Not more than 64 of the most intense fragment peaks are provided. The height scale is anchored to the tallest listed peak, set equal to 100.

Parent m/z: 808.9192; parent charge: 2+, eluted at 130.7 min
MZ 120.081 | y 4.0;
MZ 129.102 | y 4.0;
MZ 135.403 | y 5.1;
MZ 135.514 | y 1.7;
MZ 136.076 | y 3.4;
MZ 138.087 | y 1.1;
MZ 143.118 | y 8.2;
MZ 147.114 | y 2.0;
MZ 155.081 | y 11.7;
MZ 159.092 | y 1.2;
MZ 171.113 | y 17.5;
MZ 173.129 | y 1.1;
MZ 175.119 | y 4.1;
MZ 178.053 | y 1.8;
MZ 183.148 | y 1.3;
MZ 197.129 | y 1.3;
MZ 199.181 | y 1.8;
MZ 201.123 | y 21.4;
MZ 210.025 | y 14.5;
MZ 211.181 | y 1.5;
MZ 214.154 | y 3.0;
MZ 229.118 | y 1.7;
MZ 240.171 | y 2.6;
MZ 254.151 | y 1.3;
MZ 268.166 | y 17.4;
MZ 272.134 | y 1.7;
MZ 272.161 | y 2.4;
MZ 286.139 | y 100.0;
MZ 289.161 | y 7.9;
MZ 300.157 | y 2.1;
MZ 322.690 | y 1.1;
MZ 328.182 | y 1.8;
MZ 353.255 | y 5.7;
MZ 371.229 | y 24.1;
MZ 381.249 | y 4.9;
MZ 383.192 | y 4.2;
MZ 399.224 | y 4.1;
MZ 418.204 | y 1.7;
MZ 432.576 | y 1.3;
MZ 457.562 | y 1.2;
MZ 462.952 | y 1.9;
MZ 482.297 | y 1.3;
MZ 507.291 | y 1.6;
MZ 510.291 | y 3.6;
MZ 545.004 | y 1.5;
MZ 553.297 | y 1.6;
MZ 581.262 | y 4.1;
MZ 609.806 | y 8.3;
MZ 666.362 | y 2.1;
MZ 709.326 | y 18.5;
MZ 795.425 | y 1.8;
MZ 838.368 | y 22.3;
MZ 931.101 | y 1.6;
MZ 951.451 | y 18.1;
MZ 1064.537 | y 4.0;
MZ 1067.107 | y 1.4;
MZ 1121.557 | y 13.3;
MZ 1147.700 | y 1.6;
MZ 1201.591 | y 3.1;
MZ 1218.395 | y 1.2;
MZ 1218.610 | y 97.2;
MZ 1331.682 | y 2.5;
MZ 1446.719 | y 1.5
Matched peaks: 175.119 [y_1 +R], 289.161 [y_2 +N], 418.204 [y_3 +E], 581.262 [y_4 +Y], 709.326 [y_6 +GA], 838.368 [y_7 +E], 951.451 [y_8 +I], 1064.537 [y_9 +L], 1121.557 [y_10 +G], 1218.610 [y_11 +P], 609.806 [y_11^2+], 1331.682 [y_12 +I], 1446.719 [y_13 +D], 171.113 [b_2 +VA], 286.139 [b_3 +D], 399.224 [b_4 +I], 553.297 [b_6 +PG], 272.134 [y_2-NH3], 1201.591 [y_11-NH3], 143.118 [a_2], 371.229 [a_4], 155.081 [internal PG], 201.123 [internal DI-CO], 229.118 [internal DI], 268.166 [internal IPG], 300.157 [internal ADI], 381.249 [internal IPGL], 383.192 [internal DIPG], 510.291 [internal PGLIE], 136.076 [immonium Y]
Potential peptides: {"VADIPGLIEGAYENR": 0.65, "VADLPGLIEGAYENR": 0.30}
Measured neutral mass: 1615.824 Da

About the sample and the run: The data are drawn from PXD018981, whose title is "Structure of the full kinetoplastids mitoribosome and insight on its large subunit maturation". Species listed for the study: Leishmania tarentolae and Trypanosoma cruzi cruzi. Digest: trypsin. Instrument: Q Exactive, HCD.